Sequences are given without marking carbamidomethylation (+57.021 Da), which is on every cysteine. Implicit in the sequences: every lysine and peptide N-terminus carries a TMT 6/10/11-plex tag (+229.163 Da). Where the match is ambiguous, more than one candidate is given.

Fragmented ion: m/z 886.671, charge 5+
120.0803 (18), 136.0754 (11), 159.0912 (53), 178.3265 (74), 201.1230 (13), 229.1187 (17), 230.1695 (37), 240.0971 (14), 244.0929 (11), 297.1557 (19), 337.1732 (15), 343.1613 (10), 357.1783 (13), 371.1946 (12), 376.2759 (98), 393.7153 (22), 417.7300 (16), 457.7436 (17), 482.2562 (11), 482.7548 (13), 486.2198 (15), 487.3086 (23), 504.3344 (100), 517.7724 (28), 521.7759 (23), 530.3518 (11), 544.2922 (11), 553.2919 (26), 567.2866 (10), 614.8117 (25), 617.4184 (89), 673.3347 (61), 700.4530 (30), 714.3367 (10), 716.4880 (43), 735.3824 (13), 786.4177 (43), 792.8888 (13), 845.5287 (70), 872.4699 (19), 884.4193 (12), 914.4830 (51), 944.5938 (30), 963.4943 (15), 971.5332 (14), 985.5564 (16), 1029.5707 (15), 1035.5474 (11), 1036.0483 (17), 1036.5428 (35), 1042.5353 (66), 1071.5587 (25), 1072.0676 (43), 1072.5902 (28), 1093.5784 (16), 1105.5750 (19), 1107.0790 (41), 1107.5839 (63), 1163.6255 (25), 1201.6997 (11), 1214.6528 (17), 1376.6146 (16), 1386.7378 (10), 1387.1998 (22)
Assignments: 159.0912 immonium W; 201.1230 int(EV-CO); 229.1187 int(EV); 230.1695 tag ion; 244.0929 int(NE); 343.1613 int(VGAD); 357.1783 int(NEL); 371.1946 int(ELQ); 376.2759 y1; 486.2198 int(DLEQ); 487.3086 y2-NH3; 504.3344 y2; 544.2922 b3; 617.4184 y3; 673.3347 b4; 716.4880 y4; 786.4177 b5; 845.5287 y5; 914.4830 b6; 944.5938 y6; 971.5332 b12²⁺; 1036.0483 b13²⁺; 1036.5428 b13²⁺ isotope; 1042.5353 b7; 1071.5587 b14²⁺; 1072.0676 b14²⁺ isotope; 1107.0790 b15²⁺; 1107.5839 b15²⁺ isotope; 1163.6255 b16²⁺; 1201.6997 y8
Peptide: EANELQQWINEKEAALTSEEVGADLEQVEVLQK via the M+1 peak
Posterior probability: 0.75
Runners-up: EANELQQWIN(deam)EKEAALTSEEVGADLEQVEVLQK (confidence 0.25)
The extra dalton could be deamidation or an isotope peak.
From protein: Spectrin alpha chain, non-erythrocytic 1 (SPTAN1, Q13813)
Protein positions: 1099-1131
Taxon: Homo sapiens
Observed mass: 4428.319 Da (M+1 peak)

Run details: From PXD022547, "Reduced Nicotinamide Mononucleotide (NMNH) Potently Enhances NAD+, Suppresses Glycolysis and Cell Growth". Source organism: Homo sapiens. The protein sample was treated with trypsin for digestion. Mass spectrometer Orbitrap Fusion Lumos, fragmentation HCD.